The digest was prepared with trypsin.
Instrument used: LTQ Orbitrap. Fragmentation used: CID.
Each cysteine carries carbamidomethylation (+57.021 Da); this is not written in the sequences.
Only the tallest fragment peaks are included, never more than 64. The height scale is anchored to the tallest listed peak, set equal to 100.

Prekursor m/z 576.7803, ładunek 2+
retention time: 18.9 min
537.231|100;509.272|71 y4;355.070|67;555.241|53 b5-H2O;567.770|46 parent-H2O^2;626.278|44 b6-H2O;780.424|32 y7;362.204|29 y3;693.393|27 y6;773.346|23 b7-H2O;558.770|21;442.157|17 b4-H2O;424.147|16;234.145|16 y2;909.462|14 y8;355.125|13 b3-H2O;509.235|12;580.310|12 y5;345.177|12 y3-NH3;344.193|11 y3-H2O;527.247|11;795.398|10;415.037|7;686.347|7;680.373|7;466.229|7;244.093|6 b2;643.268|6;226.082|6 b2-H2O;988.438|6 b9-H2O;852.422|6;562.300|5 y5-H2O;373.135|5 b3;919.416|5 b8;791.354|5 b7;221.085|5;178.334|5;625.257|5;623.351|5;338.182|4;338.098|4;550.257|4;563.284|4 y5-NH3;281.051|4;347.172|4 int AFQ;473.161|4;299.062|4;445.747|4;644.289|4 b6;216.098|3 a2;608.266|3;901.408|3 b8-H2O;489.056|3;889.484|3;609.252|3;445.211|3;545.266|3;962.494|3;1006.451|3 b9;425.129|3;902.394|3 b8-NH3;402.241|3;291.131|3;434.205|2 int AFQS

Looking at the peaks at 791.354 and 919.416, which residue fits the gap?
Difference 128.062, in line with glutamine (Q) (residue mass 128.059).

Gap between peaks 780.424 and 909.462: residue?
The residue matching the gap of 129.038 is glutamate (E), residue mass 129.043.

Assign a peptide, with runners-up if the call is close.
ENESIAFQSK
ID confidence: high

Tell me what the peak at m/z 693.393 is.
The peak at m/z 693.393 belongs to y6, i.e. the last 6 residues (IAFQSK), charge 1+.

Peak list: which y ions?
y2, y3, y4, y5, y6, y7 and y8.

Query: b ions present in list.
b2, b3, b6, b7, b8 and b9.

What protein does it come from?
proline dehydrogenase (TMSFP482_16730, A0A5S9EUA0), residues 188 to 197; number of other genes with the same peptide: 6.